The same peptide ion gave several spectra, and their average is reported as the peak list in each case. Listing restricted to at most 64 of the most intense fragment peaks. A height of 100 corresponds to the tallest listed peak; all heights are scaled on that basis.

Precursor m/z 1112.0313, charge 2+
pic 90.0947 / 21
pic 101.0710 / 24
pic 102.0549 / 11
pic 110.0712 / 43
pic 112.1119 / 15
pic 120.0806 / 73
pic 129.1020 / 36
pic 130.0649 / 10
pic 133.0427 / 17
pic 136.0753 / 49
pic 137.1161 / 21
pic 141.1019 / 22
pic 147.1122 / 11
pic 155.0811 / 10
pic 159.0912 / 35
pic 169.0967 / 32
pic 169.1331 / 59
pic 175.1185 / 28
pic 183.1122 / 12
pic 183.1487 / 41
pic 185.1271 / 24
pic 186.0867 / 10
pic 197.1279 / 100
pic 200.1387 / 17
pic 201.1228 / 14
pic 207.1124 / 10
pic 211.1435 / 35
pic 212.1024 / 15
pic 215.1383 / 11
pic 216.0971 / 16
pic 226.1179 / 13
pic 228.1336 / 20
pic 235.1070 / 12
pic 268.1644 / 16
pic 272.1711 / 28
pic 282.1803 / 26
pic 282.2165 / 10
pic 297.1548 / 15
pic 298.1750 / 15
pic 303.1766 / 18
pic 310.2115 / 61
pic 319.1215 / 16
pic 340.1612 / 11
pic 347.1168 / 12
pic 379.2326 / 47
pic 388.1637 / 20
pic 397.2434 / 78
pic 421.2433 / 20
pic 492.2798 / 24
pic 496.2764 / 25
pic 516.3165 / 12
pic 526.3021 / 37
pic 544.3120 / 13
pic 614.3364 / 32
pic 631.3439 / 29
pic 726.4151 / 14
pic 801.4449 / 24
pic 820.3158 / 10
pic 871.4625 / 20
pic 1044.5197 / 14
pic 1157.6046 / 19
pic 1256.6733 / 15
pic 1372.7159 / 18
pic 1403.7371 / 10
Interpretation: GFFGC(+57.02)NHFVLANQWLEQR
Certainty: fairly confident
Close rivals: none in contention
Mods: carbamidomethylation on C5; Elemental formula: C102H143N29O26S; Theoretical neutral mass: 2222.0480 Da; Protein's organism: Escherichia coli
Fragment matches:
immonium Q 101.0710
immonium E 102.0549
immonium H 110.0712
immonium F 120.0806
immonium C(cam) 133.0427
immonium W 159.0912
y1 175.1185
y2 303.1766
b7 820.3158
y8 1044.5197
y9 1157.6046
y10 1256.6733
y11 1403.7371

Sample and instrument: The sample comes from Escherichia coli. The fragmentation method was HCD.